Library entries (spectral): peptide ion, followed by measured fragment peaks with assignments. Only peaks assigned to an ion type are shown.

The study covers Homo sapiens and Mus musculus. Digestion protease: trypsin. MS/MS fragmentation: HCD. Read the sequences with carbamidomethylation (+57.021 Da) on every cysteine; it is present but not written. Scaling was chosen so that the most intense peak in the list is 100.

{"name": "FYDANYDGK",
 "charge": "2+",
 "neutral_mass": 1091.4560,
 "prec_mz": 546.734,
 "MZ": [120.081, 129.102, 130.086, 136.075, 147.113, 159.076, 186.088, 186.124, 187.071, 187.107, 204.134, 251.101, 279.097, 283.144, 301.114, 311.138, 319.161, 393.142, 426.165, 482.225, 596.265, 667.304, 764.323, 782.331, 945.393],
 "y": [100, 8, 4, 57, 4, 4, 2, 2, 3, 2, 12, 2, 3, 53, 6, 5, 11, 3, 4, 8, 7, 17, 4, 61, 26],
 "annotation": ["immonium F", "y1-H2O", "y1-NH3", "immonium Y", "y1", "internal DA-CO", "internal AN", "y2-H2O", "internal DA", "y2-NH3", "y2", "internal YD-CO", "internal YD", "a2", "internal DAN", "b2", "y3", "internal NYD", "b3", "y4", "y5", "y6", "y7-H2O", "y7", "y8"]}
Conf.: secure, 99%